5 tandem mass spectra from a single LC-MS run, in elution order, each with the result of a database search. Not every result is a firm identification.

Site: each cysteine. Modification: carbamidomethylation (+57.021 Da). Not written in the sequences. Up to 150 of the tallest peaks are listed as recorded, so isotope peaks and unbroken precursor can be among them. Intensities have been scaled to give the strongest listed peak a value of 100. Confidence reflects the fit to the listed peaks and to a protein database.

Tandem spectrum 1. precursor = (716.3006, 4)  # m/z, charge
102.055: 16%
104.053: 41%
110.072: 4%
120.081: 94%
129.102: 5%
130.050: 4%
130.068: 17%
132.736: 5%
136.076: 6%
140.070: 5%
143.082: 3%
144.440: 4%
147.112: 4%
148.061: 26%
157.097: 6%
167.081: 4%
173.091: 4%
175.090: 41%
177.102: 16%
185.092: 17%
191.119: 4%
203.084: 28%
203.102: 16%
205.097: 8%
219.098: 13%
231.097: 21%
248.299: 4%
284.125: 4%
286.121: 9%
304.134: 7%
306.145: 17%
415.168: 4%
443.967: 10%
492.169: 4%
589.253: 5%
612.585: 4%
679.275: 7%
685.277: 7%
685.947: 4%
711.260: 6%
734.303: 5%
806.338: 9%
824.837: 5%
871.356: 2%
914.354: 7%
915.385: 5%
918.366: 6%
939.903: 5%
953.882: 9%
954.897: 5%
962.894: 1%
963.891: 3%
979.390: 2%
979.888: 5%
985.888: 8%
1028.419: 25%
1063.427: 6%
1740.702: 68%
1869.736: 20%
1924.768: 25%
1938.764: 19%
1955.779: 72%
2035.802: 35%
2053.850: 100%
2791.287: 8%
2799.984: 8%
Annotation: y1 +E (148.061) | y2 +A (219.098) | y15++ (734.303) | y18 +GSE (1740.702) | y19 +E (1869.736) | y21 +PS (2053.850) | b2 +MA (203.084) | b3 +T (304.134) | y1-H2O (130.050) | y20-H2O (1938.764) | y21-H2O (2035.802) | b3-H2O (286.121) | b4-H2O (415.168) | b19-H2O++ (985.888) | a2 (175.090) | int. AA (143.082) | int. PS-CO (157.097) | int. PS-H2O (167.081) | int. AT (173.091) | int. GF-CO (177.102) | int. PS (185.092) | int. TE-CO (203.102) | int. GF (205.097) | int. TE (231.097) | int. TGF (306.145) | imm E (102.055) | imm M (104.053) | imm F (120.081)
Ranking:
* MATETGFAPSEGSEAAREQGGQAEAAAAE, carrying a calcium ion in place of two protons (+37.947 Da) at an undetermined site, 0.40

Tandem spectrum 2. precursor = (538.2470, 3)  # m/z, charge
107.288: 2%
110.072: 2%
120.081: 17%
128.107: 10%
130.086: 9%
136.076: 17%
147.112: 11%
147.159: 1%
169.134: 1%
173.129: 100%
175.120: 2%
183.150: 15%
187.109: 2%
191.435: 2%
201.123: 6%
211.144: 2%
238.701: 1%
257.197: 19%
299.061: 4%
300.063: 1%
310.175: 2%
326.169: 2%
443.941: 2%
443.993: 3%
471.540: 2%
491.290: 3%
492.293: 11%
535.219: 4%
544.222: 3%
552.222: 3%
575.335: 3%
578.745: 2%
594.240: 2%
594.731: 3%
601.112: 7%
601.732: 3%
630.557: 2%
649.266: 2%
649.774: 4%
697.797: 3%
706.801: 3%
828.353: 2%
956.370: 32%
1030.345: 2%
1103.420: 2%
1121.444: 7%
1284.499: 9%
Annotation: y1 +K (147.112) | y2 +Y (310.175) | y8++ (544.222) | y9++ +D (601.732) | y11++ +PI (706.801) | y11+++ (471.540) | b2 +SI (201.123) | y1-NH3 (130.086) | y8-H2O++ (535.219) | y10-H2O++ (649.266) | y11-H2O++ (697.797) | a2 (173.129) | int. IP-CO (183.150) | int. VS (187.109) | int. IP (211.144) | int. PID (326.169) | imm F (120.081) | imm Y (136.076)
Ranking:
* SIPIDVSQYDFYK + a calcium ion in place of two protons (+37.947 Da) (site open), 0.40

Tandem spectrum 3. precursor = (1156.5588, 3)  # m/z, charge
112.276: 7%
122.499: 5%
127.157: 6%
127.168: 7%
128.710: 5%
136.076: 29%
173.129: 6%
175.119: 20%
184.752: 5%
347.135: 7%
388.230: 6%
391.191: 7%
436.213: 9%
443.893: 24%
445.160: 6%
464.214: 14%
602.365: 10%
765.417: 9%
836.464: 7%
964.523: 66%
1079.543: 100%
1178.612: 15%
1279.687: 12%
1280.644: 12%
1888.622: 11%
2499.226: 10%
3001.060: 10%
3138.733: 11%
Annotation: y1 +R (175.119) | y3 +NV (388.230) | y5 +TI (602.365) | y6 +Y (765.417) | y7 +A (836.464) | y9 +GA (964.523) | y10 +N[Deamidated] (1079.543) | y11 +V (1178.612) | y12 +T (1279.687) | b5 (464.214) | b4-H2O (347.135) | imm Y (136.076)
Ranking:
* GGSYVVSVNNTDYNVTSSGSSITVN[Deamidated]GAAYTINVR, 0.90

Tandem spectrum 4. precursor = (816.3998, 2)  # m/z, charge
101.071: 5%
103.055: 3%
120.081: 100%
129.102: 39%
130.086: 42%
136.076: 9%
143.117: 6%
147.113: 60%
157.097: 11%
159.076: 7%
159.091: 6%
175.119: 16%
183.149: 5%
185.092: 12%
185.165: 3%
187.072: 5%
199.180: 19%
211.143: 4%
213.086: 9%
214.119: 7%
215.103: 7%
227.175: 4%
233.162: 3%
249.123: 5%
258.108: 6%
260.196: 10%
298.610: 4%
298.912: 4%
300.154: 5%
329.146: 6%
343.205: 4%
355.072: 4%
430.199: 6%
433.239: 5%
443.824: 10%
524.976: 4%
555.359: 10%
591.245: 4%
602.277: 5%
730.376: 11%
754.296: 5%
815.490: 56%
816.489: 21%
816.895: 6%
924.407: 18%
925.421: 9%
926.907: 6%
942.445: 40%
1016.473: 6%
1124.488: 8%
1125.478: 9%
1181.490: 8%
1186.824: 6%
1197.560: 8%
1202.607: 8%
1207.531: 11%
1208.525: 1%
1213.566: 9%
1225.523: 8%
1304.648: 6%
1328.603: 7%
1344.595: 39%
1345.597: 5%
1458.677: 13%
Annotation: y1 +K (147.113) | y2 +I (260.196) | y8 (942.445) | y10 +FL (1202.607) | b3 +GGV (214.119) | b4 +D (329.146) | b9 (924.407) | b11 +AE (1124.488) | y1-H2O (129.102) | y1-NH3 (130.086) | b12-H2O (1207.531) | int. GV (157.097) | int. LP-CO (183.149) | int. LP (211.143) | int. VD (215.103) | int. TF (249.123) | imm F (120.081) | b12-H2O iso1 (1208.525)
Ranking:
* GGVDTFLPDAETFIK with a sodium ion in place of a proton (+21.982 Da); the site is not settled, 0.90

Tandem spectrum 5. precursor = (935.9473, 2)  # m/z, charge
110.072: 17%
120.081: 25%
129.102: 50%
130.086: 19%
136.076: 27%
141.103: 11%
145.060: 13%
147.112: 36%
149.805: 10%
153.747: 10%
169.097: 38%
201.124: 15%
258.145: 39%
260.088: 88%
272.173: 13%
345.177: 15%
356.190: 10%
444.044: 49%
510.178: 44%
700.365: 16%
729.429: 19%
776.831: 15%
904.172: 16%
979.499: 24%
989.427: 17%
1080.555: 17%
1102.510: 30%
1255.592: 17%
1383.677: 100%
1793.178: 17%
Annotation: y1 +K (147.112) | y8 (989.427) | y9 +I (1102.510) | y12 +PAI (1383.677) | b2 +SG (145.060) | b3 +D (260.088) | y1-H2O (129.102) | y1-NH3 (130.086) | y2-H2O (258.145) | int. PA (169.097) | imm F (120.081)
Ranking:
* SGDLDPAIIGFIMNEEK and a sodium ion in place of a proton (+21.982 Da), position not fixed by the fragments, 0.40

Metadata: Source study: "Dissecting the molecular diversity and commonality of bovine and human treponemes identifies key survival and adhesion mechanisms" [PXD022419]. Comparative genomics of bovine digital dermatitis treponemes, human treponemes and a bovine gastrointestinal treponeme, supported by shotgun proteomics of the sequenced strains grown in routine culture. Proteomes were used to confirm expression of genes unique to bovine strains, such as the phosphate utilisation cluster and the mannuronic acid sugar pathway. Conditions of this sample: material: cell pellet. The enzyme used for digestion was trypsin. Measurements were performed with Q Exactive as the instrument.